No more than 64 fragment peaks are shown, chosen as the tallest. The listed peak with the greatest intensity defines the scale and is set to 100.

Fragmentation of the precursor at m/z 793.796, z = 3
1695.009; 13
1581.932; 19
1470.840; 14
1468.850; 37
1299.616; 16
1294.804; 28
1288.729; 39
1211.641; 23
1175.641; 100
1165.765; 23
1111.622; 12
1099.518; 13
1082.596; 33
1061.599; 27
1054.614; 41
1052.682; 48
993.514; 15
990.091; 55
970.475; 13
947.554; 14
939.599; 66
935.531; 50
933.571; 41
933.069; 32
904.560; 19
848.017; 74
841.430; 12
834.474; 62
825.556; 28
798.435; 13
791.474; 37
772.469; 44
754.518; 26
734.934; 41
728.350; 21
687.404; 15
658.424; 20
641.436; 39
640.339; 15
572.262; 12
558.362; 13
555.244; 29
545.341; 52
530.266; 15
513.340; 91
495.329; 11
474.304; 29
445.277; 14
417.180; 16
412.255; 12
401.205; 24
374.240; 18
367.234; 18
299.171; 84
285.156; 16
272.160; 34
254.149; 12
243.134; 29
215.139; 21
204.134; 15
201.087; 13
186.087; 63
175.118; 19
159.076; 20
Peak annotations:
y5 513.340
y6 641.436
y7 754.518
y8 825.556
y9 939.599
y10 1052.682
y11 1165.765
y12 1294.804
y13 1468.850
y13 2+ 734.934
y14 1581.932
y14 2+ 791.474
y15 1695.009
y15 2+ 848.017
y16 2+ 904.560
y17 2+ 933.069
y18 2+ 990.091
y19 2+ 1054.614
b2 159.076
b3 272.160
b4 401.205
b6 572.262
b8 798.435
b3-H2O 254.149
b6-NH3 555.244
int. NA 186.087
int. LE-CO 215.139
int. LE 243.134
int. NGI 285.156
int. LNA 299.171
int. PGLV 367.234
int. LLNA 412.255
int. LC[+71.0371]E 417.180
int. LLC[+71.0371]E 530.266
y17 2+ 13C 933.571
Best hit: TGLENGILLC[+71.0371]ELLNAIKPGLVK, 0.90
Monoisotopic mass: 2378.3607 Da; Intensity explained: 61%; Bond coverage: 16 of 21; Order taken from the database: T1-G2, P18-K22

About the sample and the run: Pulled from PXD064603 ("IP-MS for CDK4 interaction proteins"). The sample was taken from Homo sapiens. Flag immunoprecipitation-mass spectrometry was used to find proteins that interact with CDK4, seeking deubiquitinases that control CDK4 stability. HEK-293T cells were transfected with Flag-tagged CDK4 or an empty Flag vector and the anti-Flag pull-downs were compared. HEK-293T cells transfected with Flag-CDK4 or Flag empty vector for 48 h, NP-40 lysis, Flag M2-agarose immunoprecipitation, SDS-PAGE, in-gel digestion; Orbitrap Fusion Lumos LC-MS/MS. The sample: strain: HEK-293T; material: cells; genotype: Flag empty vector; treatment: anti-Flag immunoprecipitation; time: 48 h after transfection; extract: Flag M2-agarose pull-down, SDS-PAGE. Proteolysis: trypsin. MS/MS on Orbitrap Fusion Lumos, fragmentation by HCD.